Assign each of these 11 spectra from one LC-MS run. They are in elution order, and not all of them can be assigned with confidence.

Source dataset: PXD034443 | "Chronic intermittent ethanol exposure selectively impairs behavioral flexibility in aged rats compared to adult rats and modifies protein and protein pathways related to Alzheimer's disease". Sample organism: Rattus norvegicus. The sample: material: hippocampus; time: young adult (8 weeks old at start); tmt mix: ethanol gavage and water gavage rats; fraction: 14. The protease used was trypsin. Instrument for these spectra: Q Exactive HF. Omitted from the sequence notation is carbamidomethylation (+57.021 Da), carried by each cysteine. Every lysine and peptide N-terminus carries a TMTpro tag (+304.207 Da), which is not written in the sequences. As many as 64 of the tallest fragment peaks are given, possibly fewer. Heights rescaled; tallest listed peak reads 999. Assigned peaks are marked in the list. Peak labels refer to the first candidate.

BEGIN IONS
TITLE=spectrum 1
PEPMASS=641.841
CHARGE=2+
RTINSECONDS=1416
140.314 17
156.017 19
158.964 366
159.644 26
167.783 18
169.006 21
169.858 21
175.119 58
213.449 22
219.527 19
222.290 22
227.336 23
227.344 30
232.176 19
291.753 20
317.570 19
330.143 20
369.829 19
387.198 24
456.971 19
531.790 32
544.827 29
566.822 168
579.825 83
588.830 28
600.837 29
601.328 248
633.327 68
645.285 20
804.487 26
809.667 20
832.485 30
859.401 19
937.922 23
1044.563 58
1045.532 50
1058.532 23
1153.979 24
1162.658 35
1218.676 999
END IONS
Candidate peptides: unassigned

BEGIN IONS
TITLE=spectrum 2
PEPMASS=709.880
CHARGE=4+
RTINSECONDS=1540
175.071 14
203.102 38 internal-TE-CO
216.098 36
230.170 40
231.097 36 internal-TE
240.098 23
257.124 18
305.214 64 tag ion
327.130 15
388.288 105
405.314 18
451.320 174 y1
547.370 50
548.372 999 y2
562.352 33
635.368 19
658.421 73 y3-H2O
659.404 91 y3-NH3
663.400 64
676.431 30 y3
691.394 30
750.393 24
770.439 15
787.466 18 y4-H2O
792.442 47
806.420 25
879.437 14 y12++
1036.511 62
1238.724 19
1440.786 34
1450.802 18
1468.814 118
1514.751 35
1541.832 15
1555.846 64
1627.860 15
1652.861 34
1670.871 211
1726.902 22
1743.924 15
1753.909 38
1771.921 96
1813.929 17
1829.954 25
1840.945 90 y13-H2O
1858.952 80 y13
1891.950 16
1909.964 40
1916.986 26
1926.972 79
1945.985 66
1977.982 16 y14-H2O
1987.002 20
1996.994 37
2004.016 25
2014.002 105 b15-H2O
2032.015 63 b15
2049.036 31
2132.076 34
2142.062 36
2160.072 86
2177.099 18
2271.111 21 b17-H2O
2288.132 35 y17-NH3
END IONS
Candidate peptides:
  ARAHTHTHTHTHTHTEQPK [highly likely]

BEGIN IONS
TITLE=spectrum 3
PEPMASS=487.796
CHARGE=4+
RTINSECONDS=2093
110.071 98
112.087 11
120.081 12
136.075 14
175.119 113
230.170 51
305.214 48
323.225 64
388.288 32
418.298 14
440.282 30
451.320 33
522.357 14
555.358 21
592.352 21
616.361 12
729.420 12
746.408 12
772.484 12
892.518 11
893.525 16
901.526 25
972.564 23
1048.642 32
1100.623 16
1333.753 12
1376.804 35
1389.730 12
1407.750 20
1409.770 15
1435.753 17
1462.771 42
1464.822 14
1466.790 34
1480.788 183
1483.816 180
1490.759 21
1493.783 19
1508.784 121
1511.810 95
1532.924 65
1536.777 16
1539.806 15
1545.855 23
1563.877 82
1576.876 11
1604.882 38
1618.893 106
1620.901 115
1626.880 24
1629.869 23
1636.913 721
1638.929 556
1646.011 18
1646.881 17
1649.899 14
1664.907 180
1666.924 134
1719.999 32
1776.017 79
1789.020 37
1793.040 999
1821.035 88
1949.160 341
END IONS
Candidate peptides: unidentified

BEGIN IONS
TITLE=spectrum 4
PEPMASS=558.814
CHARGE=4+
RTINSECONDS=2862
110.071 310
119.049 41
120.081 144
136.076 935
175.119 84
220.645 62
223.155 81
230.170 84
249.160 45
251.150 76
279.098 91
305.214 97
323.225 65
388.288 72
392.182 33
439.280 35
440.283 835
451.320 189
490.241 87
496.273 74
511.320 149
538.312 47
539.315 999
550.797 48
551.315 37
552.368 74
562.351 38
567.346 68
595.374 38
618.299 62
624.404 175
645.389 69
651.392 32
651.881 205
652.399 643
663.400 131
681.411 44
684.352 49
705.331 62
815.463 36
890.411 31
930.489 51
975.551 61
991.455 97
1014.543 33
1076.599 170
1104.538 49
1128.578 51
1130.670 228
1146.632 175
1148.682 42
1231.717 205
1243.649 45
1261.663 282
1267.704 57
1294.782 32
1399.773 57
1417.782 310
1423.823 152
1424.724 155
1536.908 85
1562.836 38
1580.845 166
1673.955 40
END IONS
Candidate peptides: unassigned

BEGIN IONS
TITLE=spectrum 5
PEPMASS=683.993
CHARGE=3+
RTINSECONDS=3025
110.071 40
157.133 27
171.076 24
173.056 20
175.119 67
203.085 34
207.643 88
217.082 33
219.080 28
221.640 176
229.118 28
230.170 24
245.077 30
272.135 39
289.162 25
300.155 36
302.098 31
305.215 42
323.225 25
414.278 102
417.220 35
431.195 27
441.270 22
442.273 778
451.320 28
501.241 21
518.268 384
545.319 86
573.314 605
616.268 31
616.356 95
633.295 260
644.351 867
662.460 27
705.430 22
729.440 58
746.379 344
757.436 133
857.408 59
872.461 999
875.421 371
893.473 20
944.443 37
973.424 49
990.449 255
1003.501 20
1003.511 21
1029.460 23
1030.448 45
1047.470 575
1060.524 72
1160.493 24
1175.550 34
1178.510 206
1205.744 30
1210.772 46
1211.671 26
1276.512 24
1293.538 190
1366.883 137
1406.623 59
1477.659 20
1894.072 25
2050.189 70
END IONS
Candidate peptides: no confident match

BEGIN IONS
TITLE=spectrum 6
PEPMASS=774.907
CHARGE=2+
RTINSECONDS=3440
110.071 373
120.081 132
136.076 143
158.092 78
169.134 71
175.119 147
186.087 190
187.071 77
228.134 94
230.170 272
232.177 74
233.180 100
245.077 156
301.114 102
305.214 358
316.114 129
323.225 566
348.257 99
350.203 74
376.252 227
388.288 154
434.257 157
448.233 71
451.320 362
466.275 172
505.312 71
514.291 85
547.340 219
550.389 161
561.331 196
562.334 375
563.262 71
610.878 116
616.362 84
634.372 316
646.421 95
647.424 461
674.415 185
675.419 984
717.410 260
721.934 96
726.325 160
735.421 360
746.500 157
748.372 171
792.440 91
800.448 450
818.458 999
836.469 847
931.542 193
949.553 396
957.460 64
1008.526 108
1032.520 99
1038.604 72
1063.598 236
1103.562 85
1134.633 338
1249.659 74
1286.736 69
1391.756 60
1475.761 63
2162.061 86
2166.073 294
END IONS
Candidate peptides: no peptide assigned

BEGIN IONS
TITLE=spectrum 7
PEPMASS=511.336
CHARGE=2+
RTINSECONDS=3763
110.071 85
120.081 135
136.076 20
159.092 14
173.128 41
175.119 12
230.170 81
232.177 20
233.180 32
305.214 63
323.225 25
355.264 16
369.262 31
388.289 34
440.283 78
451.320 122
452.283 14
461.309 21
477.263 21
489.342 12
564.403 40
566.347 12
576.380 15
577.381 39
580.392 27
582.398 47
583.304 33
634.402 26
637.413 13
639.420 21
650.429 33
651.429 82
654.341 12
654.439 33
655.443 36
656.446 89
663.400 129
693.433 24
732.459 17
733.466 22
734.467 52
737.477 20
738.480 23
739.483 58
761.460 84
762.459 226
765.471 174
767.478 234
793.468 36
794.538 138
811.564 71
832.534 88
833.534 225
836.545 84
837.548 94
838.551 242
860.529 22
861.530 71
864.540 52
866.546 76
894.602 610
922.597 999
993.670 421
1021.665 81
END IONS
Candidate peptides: no reliable match

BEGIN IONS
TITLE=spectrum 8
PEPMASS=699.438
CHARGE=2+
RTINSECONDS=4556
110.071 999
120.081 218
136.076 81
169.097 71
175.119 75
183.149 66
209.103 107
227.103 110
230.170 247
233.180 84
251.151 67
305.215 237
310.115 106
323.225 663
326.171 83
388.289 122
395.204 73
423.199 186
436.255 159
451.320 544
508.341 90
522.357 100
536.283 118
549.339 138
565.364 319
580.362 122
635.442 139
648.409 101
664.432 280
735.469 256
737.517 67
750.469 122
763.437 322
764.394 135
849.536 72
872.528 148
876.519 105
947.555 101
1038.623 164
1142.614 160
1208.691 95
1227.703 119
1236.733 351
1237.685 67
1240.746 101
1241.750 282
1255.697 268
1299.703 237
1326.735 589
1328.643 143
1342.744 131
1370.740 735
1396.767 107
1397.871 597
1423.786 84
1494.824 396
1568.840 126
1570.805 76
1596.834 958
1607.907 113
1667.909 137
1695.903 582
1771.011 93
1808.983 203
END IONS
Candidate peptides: unknown

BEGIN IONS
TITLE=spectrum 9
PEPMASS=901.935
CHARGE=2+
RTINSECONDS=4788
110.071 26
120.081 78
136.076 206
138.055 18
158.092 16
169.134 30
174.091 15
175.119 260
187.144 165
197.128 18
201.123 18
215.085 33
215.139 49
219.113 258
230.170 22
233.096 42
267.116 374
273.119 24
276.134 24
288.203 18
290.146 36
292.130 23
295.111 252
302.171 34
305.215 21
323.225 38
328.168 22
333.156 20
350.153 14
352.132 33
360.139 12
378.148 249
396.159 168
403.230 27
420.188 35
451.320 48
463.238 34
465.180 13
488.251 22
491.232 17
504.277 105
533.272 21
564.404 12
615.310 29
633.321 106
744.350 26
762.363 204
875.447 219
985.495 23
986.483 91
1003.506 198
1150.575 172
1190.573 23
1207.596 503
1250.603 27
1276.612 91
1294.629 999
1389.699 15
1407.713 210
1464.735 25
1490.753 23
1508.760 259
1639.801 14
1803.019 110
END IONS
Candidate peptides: not identified

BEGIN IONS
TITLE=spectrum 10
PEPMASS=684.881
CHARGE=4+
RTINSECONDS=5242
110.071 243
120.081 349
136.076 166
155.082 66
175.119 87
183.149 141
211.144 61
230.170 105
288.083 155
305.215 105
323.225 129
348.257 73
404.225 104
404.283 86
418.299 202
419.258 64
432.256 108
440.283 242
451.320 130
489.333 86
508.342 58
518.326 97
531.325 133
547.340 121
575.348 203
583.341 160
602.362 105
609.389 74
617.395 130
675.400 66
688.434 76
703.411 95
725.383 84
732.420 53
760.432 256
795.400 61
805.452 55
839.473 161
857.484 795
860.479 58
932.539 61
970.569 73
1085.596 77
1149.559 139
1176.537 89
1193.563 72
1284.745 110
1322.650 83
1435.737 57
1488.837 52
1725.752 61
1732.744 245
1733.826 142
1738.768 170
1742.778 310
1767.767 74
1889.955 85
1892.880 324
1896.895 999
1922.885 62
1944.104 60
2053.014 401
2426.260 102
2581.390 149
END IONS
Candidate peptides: not identified

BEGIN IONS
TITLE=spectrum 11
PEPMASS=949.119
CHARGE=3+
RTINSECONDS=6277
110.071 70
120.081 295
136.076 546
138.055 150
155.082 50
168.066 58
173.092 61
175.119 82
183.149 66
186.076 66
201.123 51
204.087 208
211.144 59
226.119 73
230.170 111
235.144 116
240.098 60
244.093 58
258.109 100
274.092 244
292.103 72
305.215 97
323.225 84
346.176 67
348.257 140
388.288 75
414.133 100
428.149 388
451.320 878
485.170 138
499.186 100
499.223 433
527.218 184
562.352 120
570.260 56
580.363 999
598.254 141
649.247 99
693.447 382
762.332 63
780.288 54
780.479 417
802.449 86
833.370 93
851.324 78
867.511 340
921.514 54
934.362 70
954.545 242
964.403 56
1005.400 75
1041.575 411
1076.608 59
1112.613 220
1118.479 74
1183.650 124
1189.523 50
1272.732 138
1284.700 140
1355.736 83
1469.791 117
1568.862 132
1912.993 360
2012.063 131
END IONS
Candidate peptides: no reliable match